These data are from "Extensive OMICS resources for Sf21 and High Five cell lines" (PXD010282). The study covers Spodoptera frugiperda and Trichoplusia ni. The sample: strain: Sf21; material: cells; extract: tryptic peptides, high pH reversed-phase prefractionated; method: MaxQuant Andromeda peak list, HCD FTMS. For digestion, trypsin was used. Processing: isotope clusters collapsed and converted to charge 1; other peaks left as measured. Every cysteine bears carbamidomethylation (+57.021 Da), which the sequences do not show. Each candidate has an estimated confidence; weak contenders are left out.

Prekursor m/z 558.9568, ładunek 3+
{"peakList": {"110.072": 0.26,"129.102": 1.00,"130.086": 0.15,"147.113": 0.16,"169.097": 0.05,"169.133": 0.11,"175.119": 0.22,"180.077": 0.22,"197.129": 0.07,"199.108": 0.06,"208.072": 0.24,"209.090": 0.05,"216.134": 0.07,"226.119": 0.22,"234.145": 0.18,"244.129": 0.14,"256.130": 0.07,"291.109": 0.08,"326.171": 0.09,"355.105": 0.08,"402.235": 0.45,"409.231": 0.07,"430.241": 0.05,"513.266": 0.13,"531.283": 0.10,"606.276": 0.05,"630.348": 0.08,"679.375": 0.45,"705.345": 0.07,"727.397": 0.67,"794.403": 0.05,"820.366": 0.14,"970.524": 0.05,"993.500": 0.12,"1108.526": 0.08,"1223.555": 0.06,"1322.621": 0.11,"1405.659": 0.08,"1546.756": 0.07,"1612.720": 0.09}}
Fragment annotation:
| m/z | ion |
|---|---|
| 147.113 | y1 +K |
| 234.145 | y2 +S |
| 402.235 | y4 +PA |
| 531.283 | y5 +E |
| 630.348 | y6 +V |
| 727.397 | y7 +P |
| 970.524 | y9 +DK |
| 1546.756 | y15 |
| 244.129 | b2 +KD |
| 606.276 | b6 |
| 705.345 | b7 +V |
| 820.366 | b8 +D |
| 129.102 | y1-H2O |
| 130.086 | y1-NH3 |
| 513.266 | y5-H2O |
| 226.119 | b2-H2O |
| 216.134 | a2 |
| 169.097 | internal PA |
| 169.133 | internal PV-CO |
| 197.129 | internal PV |
| 256.130 | internal PAS |
| 326.171 | internal PVE |
First choice: KDSTSSVDKPVEPASK
Confidence: 99%
Elemental formula: C70H119N19O28
Mass error: +0.8 ppm
Explained intensity: 63%
Cleavages seen: 11 of 15
Protein: MATH and LRR domain-containing protein PFE0570w (LOC118262080, A0A9R0F0W3)
Location: 157-172
Taxon: Spodoptera frugiperda
Neutral mass: 1673.849 Da
Order not fixed by the main ion series: S3-S6, P13-A14